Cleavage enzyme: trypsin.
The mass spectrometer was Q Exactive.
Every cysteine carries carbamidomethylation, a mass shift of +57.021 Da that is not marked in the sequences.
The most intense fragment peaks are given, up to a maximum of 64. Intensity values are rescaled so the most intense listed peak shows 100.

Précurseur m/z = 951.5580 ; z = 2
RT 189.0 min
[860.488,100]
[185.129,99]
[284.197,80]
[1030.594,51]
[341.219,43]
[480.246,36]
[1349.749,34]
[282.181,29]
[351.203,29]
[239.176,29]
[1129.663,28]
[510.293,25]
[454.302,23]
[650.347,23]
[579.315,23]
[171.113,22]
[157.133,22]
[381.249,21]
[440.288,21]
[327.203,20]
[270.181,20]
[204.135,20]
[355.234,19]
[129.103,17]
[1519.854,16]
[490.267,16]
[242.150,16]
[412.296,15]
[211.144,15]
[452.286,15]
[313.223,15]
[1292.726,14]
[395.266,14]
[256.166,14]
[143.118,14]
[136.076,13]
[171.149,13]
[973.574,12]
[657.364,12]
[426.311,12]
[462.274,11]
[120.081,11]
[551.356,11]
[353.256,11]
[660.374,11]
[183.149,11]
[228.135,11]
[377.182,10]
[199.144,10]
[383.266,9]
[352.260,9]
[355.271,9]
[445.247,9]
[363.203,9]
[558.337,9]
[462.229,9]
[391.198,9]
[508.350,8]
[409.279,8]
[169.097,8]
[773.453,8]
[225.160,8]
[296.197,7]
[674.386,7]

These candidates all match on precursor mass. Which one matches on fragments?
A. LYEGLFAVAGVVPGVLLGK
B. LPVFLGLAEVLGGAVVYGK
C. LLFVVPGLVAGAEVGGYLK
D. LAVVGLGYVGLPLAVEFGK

LAVVGLGYVGLPLAVEFGK, listed as D. The matched b and y ions number 1 for A, 2 for B, 0 for C and 17 for D.

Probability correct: 0.99
Peak annotations:
* 120.081 = F immonium
* 129.103 = y1-H2O
* 136.076 = Y immonium
* 143.118 = int AV-CO
* 157.133 = a2
* 171.113 = int AV
* 171.149 = int VV-CO
* 183.149 = int LP-CO
* 185.129 = b2
* 199.144 = int VV
* 204.135 = y2
* 211.144 = int LP
* 228.135 = int GLG
* 256.166 = int VVG
* 270.181 = int AVV
* 282.181 = int PLA
* 284.197 = b3
* 327.203 = int AVVG
* 351.203 = y3
* 355.271 = a4
* 377.182 = int GYVG
* 381.249 = int GLPL
* 383.266 = b4
* 391.198 = int GLGY
* 395.266 = int LPLA
* 440.288 = b5
* 480.246 = y4
* 510.293 = int PLAVE
* 579.315 = y5
* 650.347 = y6
* 657.364 = int PLAVEF
* 773.453 = b8
* 860.488 = y8
* 973.574 = y9
* 1030.594 = y10
* 1129.663 = y11
* 1292.726 = y12
* 1349.749 = y13
* 1519.854 = y15